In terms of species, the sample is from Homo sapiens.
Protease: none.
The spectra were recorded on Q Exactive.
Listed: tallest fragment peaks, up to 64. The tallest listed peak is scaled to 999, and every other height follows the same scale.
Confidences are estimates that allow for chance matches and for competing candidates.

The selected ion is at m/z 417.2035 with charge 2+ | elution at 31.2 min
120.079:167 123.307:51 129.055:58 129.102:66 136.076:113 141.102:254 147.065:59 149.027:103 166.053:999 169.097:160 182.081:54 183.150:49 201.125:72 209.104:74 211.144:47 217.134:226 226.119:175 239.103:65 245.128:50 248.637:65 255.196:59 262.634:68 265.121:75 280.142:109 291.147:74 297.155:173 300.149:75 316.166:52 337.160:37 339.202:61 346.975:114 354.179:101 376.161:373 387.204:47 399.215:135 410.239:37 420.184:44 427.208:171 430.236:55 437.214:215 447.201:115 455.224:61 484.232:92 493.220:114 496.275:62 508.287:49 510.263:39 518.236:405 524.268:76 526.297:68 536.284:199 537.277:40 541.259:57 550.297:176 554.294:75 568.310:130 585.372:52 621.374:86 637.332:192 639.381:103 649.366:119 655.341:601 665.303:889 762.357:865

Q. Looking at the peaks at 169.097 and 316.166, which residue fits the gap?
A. The separation is 147.069, consistent with phenylalanine (F) at residue mass 147.068.

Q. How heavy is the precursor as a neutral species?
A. Using (m/z − 1.00728) × 2, the mass is 832.392 Da.

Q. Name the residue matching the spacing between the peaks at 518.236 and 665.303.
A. For a gap of 147.067, the match is phenylalanine (F), with residue mass 147.068.

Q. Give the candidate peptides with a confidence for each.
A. APFAAHGY (very strong)

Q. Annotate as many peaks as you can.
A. immonium F (120.079), immonium Y (136.076), a2 (141.102), b2 (169.097), y1 (182.081), y2 (239.103), AAH internal (280.142), b3 (316.166), AAHG internal (337.160), y3 (376.161), b4 (387.204), FAAH internal (427.208), y4 (447.201), y5 (518.236), y6 (665.303), y7 (762.357)

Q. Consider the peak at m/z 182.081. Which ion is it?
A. You are looking at y1 at m/z 182.081, which corresponds to the last residue (Y), charge 1+.

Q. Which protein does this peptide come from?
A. Proteasome subunit beta type-2 (PSMB2, P49721), residues 127 to 134.

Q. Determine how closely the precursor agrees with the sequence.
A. Using the theoretical m/z of 417.2007, one obtains an error of +6.8 ppm.

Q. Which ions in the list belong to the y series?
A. y1, y2, y3, y4, y5, y6 and y7.